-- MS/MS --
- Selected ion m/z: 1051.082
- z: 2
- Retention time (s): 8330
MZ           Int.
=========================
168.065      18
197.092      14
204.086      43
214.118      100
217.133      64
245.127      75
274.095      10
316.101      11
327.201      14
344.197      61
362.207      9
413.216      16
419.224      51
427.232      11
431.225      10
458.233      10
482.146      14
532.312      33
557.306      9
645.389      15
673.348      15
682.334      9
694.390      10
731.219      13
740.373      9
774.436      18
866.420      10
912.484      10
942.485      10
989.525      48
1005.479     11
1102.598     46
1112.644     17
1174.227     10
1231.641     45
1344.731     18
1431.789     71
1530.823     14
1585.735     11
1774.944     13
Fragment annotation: 362.207 -> y3; 419.224 -> y4; 532.312 -> y5; 645.389 -> y6; 774.436 -> y7; 989.525 -> y9; 1102.598 -> y10; 1231.641 -> y11; 1344.731 -> y12; 1431.789 -> y13; 1530.823 -> y14; 1774.944 -> y16; 214.118 -> b2; 327.201 -> b3; 1112.644 -> b10; 344.197 -> y3-H2O; 197.092 -> b2-NH3; 217.133 -> internal-PF-CO; 245.127 -> internal-PF; 431.225 -> internal-PFVS
Peptide: VNLPFVSLELSQELLGNTK (confidence 99%)
Formula: C95H157N23O30; Calculated mass: 2100.1467 Da; Explained intensity: 74%; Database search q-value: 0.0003; Protein's organism: Salmo salar; Order taken from the database: V1-N2, P4-F5, S11-Q12, N17-K19

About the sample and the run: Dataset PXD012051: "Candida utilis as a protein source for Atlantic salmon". The sample was prepared from Salmo salar. Experimental condition: material: blood plasma. The digesting enzyme was trypsin. Instrument of acquisition: Q Exactive.